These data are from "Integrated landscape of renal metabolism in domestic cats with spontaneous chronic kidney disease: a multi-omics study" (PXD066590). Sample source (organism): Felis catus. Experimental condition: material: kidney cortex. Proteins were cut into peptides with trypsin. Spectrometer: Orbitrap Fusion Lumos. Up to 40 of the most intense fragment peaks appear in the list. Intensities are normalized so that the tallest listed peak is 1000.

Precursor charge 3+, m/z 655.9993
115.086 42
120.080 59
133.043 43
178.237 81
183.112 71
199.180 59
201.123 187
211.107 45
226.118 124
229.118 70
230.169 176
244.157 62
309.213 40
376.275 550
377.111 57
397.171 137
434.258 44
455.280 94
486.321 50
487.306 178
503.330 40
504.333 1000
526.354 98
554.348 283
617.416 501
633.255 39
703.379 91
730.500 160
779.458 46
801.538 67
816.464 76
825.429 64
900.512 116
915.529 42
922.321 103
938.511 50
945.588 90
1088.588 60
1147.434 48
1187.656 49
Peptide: EVADMSEC(cam)VGSALIQK(tmt) (almost certain)
PTMs: carbamidomethylation on C8 and a TMT 6/10/11-plex tag on K16
Chemical formula: C79[13C]4H141N20[15N]O29S2
Calculated monoisotopic mass: 1964.9750 Da
Precursor mass error: +0.5 ppm
Matched intensity: 70%
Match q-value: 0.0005
Organism: Felis catus
Precursor neutral mass: 1964.976 Da
Fragment annotation:
mz,ion
133.043,imm(C(cam))
201.123,a2
211.107,b2-H2O
229.118,b2
230.169,whole tag
244.157,y2-NH3^2
309.213,y3^2
376.275,y1
377.111,SEC(cam) internal
397.171,b4-H2O
486.321,y2-H2O
487.306,y2-NH3
504.333,y2
617.416,y3
633.255,b6
730.500,y4
801.538,y5
922.321,b8
945.588,y7
1147.434,b11-H2O
1187.656,y9-NH3